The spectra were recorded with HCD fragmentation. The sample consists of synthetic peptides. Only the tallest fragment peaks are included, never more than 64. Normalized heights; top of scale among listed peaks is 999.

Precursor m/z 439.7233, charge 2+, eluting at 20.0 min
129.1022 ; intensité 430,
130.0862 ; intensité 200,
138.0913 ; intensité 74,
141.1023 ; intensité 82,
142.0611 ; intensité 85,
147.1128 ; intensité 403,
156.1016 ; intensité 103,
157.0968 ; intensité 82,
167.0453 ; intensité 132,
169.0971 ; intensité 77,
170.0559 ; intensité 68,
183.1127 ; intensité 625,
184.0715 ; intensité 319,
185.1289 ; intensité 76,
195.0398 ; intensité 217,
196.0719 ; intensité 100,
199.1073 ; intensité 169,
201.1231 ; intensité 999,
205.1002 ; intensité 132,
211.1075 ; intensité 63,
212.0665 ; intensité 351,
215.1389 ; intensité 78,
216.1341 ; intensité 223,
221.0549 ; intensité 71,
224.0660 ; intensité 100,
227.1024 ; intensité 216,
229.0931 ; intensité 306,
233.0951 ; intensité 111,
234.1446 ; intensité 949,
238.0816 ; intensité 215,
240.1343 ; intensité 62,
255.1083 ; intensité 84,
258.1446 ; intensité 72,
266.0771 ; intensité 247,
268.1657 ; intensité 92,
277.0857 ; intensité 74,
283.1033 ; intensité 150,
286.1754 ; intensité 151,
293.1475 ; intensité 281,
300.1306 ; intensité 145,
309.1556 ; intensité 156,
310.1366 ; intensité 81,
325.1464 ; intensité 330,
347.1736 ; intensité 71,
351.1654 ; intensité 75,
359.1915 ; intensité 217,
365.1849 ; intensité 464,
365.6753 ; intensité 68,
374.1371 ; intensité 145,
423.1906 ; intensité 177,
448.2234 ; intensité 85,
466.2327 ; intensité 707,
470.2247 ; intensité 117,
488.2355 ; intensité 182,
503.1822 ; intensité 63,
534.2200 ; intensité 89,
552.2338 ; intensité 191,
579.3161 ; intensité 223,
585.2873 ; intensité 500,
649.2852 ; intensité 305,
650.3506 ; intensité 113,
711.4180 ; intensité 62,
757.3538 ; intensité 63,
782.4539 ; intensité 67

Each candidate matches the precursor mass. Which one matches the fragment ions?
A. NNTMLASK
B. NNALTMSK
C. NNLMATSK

Answer B: NNALTMSK. Ion types: b and y; matched: 4 for A, 8 for B and 4 for C.

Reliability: 0.99
Annotated peaks: 129.1022 y1-H2O+, 130.0862 y1-NH3+, 147.1128 y1+, 212.0665 b2-NH3+, 216.1341 y2-H2O+, 229.0931 b2+, 234.1446 y2+, 268.1657 int. ALT-H2O, 283.1033 b3-NH3+, 286.1754 int. ALT, 300.1306 b3+, 347.1736 y3-H2O+, 365.1849 y3+, 448.2234 y4-H2O+, 466.2327 y4+, 579.3161 y5+, 650.3506 y6+